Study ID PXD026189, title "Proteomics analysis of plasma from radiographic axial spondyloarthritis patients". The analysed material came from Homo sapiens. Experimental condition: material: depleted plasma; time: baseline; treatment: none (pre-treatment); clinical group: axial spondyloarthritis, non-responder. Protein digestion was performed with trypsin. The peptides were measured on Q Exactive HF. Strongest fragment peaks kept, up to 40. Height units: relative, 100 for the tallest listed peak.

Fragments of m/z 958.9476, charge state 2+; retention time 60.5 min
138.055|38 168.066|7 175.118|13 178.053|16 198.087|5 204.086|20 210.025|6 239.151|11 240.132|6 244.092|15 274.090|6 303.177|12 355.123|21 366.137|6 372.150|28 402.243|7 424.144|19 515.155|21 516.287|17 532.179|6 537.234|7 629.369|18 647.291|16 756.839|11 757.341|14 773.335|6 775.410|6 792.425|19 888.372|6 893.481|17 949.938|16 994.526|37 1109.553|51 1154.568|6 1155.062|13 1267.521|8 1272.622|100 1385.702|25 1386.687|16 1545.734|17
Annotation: 175.118 (y1+) | 244.092 (b2+) | 303.177 (y2+) | 355.123 (b3-NH3+) | 372.150 (b3+) | 402.243 (y3+) | 515.155 (b4-NH3+) | 516.287 (y4+) | 532.179 (b4+) | 629.369 (y5+) | 775.410 (y6-NH3+) | 792.425 (y6+) | 893.481 (y7+) | 949.938 (parent-H2O++) | 994.526 (y8+) | 1109.553 (y9+) | 1272.622 (y10+) | 1385.702 (y11+) | 1545.734 (y12+)
Best hit: QDQC(+57.02)IYN(+0.98)TTYLNVQR - almost certain, 99%
Mods: carbamidomethylation on C4 and deamidation on N7 | Molecular formula: C81H125N23O29S | Calculated monoisotopic mass: 1915.8734 Da | Matched intensity: 65% | Cleavages seen: 13 of 14 | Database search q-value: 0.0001 | Protein match: Alpha-1-acid glycoprotein 1 (ORM1, P02763) | Order taken from the database: Q1-D2